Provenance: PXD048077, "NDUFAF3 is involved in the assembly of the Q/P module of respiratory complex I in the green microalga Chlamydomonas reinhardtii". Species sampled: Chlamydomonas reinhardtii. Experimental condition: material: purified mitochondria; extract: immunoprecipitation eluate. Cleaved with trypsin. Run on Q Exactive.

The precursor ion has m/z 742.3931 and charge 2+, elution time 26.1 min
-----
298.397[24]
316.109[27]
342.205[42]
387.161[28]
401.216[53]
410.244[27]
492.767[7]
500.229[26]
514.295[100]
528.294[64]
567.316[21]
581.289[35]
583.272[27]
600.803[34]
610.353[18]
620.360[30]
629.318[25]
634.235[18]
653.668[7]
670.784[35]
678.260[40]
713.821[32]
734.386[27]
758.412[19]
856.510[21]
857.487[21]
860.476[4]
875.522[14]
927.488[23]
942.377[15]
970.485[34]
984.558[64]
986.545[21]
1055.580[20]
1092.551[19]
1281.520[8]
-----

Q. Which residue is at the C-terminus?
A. Arginine, written R.

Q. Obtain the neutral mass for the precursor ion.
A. It comes to 1482.772 Da, via (m/z − 1.00728) × 2.

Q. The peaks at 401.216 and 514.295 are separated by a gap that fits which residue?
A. The residue matching the gap of 113.079 is leucine or isoleucine (L/I), residue mass 113.084.

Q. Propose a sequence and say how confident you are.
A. EDALAQVKDLPER, 0.99

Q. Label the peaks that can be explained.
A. 401.216: y3, 514.295: y4, 629.318: y5, 984.558: y8, 1055.580: y9, 528.294: y9(2+), 620.360: y11(2+), 316.109: b3, 500.229: b5, 970.485: b9